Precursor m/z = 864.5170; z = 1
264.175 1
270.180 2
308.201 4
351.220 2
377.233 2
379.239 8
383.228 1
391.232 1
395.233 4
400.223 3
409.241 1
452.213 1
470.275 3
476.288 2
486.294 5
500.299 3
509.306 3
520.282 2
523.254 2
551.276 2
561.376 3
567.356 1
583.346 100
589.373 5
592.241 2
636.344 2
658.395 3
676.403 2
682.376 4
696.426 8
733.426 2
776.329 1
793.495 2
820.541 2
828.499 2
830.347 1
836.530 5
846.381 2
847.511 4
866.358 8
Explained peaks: 583.346 y_6+, 696.426 y_7+, 379.239 b_4+, 486.294 y_5+, 589.373 b_6+, 308.201 int PLP, 395.233 int PPLS, 561.376 a_6+, 658.395 b_7-H2O+, 733.426 b_8+, 476.288 b_5+, 676.403 b_7+
Ranked matches:
#1 APLPPLSGL - 99%
Chemical formula: C41H69N9O11
Protein match: VIP36-like protein (LMAN2L, Q9H0V9)
Residues: 304-312
Taxon: Homo sapiens
Stretches of unproven order: A1-P2

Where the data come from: Sample organism: Homo sapiens. Recorded for this sample: material: pancreatic islets; clinical group: non-diabetic donor; treatment: none (untreated); extract: HLA class I-bound peptides (W6/32 immunoprecipitation). No protease step here; the peptides were measured undigested. What were the spectra measured on? timsTOF SCP.